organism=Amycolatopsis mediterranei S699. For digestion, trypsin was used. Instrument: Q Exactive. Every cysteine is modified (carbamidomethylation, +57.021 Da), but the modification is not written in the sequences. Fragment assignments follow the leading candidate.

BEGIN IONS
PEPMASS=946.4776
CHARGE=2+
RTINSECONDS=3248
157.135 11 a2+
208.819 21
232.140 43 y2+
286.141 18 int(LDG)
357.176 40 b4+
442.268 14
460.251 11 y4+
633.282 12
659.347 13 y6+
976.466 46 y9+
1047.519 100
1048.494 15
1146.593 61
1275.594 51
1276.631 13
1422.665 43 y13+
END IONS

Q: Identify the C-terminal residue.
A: R, that is, arginine.

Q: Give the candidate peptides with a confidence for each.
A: ALDGLFEVASETAQLDGR - 99%

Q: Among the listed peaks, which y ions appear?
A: y2, y4, y6, y9 and y13.

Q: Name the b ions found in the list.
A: b4.

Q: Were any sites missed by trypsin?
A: No, none.

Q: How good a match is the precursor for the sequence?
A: Theory gives m/z 946.4734; the error is then +4.4 ppm.